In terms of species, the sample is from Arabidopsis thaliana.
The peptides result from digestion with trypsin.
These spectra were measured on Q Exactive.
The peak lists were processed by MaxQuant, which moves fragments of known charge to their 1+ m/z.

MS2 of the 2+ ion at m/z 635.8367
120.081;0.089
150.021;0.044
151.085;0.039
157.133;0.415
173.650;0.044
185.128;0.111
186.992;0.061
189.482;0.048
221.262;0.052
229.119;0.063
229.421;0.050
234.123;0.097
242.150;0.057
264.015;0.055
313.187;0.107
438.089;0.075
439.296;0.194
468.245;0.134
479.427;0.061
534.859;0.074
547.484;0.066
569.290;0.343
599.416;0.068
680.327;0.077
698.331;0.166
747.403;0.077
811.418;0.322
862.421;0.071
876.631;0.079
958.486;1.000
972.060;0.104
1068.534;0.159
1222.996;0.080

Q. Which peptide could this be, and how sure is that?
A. ALQFLETYGTK 0.99

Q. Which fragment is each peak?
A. 468.245 y4; 569.290 y5 +T; 698.331 y6 +E; 811.418 y7 +L; 958.486 y8 +F; 185.128 b2 +AL; 313.187 b3 +Q; 680.327 y6-H2O; 1068.534 y9-H2O; 157.133 a2; 242.150 internal-LQ; 120.081 imm. F

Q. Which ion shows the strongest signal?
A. m/z 958.486: y8, the last 8 residues (FLETYGTK), charge 1+.

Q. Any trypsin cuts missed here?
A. Missed sites: 0.

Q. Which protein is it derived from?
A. Rho GTPase-activating protein 6 (ROPGAP6, Q9FMP8), residues 187 to 197; the same sequence is also encoded elsewhere (other genes: 3).

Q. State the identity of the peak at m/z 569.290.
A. The peak at m/z 569.290 is the ion y5, which here means the last 5 residues (TYGTK), charge 1+.